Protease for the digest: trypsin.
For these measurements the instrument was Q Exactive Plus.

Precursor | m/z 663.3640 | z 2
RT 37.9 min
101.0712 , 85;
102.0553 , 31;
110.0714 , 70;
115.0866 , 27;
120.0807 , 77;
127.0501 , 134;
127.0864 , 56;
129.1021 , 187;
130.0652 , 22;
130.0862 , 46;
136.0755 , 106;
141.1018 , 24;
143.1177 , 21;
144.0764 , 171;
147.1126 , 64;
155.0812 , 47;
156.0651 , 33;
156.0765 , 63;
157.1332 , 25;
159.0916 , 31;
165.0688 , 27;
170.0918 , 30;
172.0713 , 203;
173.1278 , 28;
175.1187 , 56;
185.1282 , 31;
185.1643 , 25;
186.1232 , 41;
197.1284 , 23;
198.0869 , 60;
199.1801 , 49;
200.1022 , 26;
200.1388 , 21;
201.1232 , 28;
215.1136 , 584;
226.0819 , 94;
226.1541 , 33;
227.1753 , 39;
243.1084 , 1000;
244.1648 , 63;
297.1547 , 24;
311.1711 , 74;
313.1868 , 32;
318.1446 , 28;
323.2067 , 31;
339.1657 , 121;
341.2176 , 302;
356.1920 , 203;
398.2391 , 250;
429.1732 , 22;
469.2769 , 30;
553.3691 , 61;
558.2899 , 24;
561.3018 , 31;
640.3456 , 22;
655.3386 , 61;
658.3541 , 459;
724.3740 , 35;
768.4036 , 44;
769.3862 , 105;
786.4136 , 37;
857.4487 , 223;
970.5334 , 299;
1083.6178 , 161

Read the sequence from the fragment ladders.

From precursor m/z 663.3640 and charge 2+, the neutral mass comes to 1324.713 Da.

y series from the C-terminal end, starting value H2O + H+ (19.018):
y1 147.1126: +128.0948 = K
y2 244.1648: +97.0522 = P
y3 341.2176: +97.0528 = P
y4 398.2391: +57.0215 = G
y5 561.3018: +163.0627 = Y
y6 658.3541: +97.0523 = P
y7 786.4136: +128.0595 = Q
y8 857.4487: +71.0351 = A
y9 970.5334: +113.0847 = L/I
y10 1083.6178: +113.0844 = L/I
End of the y ladder to MH+: 242.10 = a gap that may be N + Q (this step gives no order)

b ladder, read from the N-terminal end, beginning with a proton (1.007):
b1 172.0713: +171.0640 = N with the terminal +57.02
b2 243.1084: +71.0371 = A
b3 356.1920: +113.0836 = L/I
b4 469.2769: +113.0849 = L/I

Peptide match [Carbamidomethyl]-NAIIAQPYGPPK; calc. mass 1324.714 Da. The masses do not tell L from I, so that choice is not read from the ladders.

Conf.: 85%
Peak identities: immonium Q 101.07 | int. GP-CO 127.09 | y1-H2O+ 129.10 | y1-NH3+ 130.09 | immonium Y 136.08 | a1+ 144.08 | y1+ 147.11 | int. GP 155.08 | int. AI-CO 157.13 | b1+ 172.07 | int. AI 185.13 | int. II-CO 199.18 | int. AQ 200.10 | a2+ 215.11 | b2-NH3+ 226.08 | y2-H2O+ 226.15 | int. II 227.18 | b2+ 243.11 | y2+ 244.16 | int. AQP 297.15 | int. IAQ 313.19 | int. PYG 318.14 | y3-H2O+ 323.21 | b3-NH3+ 339.17 | y3+ 341.22 | b3+ 356.19 | y4+ 398.24 | b4+ 469.28 | y5+ 561.30 | y6+ 658.35 | y7-NH3+ 769.39 | y7+ 786.41 | y8+ 857.45 | y9+ 970.53 | y10+ 1083.62